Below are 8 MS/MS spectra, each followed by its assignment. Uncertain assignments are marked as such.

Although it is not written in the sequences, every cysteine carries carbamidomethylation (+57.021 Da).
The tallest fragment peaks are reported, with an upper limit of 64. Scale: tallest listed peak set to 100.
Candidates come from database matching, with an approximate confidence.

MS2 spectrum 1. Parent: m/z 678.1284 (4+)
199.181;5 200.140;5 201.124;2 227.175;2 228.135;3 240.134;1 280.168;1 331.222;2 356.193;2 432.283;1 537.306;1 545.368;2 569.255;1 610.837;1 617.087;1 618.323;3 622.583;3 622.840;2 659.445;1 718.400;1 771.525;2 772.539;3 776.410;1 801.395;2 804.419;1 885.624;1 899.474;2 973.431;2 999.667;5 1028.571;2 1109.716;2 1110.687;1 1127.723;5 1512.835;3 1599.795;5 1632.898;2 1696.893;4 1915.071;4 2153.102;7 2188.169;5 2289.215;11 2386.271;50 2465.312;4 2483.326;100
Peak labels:
199.18  a2
201.12  internal SL
227.18  b2
280.17  y4²⁺
331.22  y2
569.26  internal PPTGTD
1512.84  y13
1915.07  y16
2188.17  y19
2289.22  y20
2386.27  y21
2465.31  y22-H2O
2483.33  y22
Putative peptide: LLPPTGTDVFRPLTLESLAEIDRR [0.90]

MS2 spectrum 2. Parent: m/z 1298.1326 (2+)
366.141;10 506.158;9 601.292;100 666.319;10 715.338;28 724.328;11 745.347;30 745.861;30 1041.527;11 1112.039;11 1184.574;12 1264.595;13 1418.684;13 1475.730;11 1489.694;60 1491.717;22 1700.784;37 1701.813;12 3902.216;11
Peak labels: -
Putative peptide: unassigned

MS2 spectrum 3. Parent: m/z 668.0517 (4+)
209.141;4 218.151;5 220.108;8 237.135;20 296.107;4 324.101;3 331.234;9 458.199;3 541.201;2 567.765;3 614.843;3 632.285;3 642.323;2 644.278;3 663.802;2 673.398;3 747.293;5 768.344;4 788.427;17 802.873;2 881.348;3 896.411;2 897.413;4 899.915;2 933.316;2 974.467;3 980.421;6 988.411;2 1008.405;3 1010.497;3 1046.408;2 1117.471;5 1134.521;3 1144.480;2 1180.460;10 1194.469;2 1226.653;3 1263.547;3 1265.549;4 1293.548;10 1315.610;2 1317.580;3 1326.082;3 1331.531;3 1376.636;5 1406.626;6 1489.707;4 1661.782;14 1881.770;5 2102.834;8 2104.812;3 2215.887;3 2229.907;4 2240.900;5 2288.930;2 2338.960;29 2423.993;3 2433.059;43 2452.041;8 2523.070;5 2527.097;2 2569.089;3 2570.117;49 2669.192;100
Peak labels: -
Putative peptide: unassigned

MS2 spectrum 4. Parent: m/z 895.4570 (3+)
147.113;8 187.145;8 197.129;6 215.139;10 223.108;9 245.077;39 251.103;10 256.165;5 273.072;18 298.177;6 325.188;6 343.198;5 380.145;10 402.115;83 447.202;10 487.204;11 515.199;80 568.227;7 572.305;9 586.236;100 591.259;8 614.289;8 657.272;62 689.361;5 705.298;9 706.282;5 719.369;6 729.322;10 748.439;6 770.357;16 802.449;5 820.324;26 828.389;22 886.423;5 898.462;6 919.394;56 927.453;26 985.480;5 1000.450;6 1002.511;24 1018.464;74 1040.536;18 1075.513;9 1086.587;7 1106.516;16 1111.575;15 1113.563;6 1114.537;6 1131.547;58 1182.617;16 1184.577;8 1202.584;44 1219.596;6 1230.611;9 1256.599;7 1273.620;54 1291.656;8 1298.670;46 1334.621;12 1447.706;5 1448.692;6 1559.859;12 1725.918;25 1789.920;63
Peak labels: -
Putative peptide: unassigned

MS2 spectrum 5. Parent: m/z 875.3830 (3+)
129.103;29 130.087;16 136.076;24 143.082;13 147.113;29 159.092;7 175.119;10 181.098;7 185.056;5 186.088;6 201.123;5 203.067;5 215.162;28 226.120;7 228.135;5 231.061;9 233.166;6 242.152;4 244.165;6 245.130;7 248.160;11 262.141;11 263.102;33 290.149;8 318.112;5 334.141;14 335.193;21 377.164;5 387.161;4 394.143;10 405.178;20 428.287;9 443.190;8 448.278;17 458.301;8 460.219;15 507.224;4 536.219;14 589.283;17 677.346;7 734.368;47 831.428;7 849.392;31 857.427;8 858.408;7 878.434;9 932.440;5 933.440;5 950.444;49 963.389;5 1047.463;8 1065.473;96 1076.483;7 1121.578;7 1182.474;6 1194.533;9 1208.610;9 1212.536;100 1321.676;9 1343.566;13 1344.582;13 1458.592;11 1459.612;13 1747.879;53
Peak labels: -
Putative peptide: unassigned

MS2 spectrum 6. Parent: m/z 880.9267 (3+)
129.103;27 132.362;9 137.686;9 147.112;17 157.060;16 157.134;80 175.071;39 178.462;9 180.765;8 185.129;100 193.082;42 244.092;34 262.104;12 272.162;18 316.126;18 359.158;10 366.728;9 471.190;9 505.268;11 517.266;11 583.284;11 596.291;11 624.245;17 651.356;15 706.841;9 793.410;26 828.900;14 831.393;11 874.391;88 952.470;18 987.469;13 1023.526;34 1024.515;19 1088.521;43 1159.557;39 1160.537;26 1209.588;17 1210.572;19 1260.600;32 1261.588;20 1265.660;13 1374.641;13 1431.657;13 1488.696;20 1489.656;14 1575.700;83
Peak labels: -
Putative peptide: no peptide assigned

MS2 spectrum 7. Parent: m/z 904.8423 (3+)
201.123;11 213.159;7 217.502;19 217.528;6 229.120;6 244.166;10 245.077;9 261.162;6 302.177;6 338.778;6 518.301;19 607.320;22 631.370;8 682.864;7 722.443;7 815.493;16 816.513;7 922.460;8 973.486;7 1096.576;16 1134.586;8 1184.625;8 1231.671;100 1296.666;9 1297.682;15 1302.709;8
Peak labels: -
Putative peptide: unidentified

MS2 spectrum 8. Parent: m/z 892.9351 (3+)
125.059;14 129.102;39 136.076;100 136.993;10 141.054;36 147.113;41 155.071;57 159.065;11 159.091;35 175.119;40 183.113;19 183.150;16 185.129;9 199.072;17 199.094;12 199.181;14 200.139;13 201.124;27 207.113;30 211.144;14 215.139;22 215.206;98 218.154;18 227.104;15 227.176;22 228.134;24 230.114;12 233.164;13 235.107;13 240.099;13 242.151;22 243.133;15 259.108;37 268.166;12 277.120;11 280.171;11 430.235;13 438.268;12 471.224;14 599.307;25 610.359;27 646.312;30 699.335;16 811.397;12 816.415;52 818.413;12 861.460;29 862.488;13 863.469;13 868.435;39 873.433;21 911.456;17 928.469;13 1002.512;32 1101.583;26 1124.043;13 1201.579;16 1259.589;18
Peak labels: -
Putative peptide: unknown

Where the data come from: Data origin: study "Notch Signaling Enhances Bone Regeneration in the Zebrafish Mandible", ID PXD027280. Organism: Danio rerio. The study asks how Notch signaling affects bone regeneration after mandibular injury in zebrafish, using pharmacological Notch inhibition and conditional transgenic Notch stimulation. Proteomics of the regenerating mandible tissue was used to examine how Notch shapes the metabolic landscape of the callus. Peptides were generated by digestion with trypsin. Acquisition was done on Q Exactive HF. Fragment peaks have been charge-reduced to 1+ wherever their charge could be determined.